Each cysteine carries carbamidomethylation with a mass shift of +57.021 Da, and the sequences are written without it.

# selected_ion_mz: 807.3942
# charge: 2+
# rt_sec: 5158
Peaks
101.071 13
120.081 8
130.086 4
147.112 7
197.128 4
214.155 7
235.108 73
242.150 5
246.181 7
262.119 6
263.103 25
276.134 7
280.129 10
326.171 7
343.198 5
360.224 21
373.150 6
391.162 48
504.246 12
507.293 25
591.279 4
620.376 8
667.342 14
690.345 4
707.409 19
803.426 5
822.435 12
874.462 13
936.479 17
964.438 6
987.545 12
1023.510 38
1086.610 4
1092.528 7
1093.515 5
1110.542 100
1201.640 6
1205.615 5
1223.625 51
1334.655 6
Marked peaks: 101.071 is Q immonium; 120.081 is F immonium; 130.086 is y1-NH3; 147.112 is y1; 214.155 is internal QL-CO; 235.108 is a2; 242.150 is internal QL; 246.181 is y2; 262.119 is internal FN; 263.103 is b2; 276.134 is internal FQ; 343.198 is y3-NH3; 360.224 is y3; 373.150 is b3-H2O; 391.162 is b3; 504.246 is b4; 507.293 is y4; 591.279 is b5; 620.376 is y5; 667.342 is y12-H2O(2+); 707.409 is y6; 822.435 is y7; 936.479 is y8; 1023.510 is y9; 1092.528 is y10-H2O; 1093.515 is y10-NH3; 1110.542 is y10; 1205.615 is y11-H2O; 1223.625 is y11; 1334.655 is y12-NH3
Call: DFQLSSNDSLFNVK
Chance of being right: 99%
Monoisotopic mass: 1612.7733 Da; Precursor error: +0.3 ppm; Share of listed intensity explained: 89%; Backbone bonds with an ion: 12 of 13; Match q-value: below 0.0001; Species: Pisum sativum; Residues the ladder does not order: D1-F2
Apparently also in the isolation window: DSPLDVIAINDTGGVK, 2+, precursor 807.42. Ions: 690.345 is y7; 803.426 is y8; 874.462 is y9; 987.545 is y10; 1086.610 is y11; 1201.640 is y12

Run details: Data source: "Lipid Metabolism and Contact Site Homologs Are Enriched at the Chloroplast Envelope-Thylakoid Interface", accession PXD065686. Origin (species): Lathyrus oleraceus. Recorded for this sample: material: chloroplast membrane fraction; extract: sucrose gradient membrane fraction, in-gel tryptic digest. Proteolytic enzyme: trypsin. The instrument in this experiment was Orbitrap Eclipse.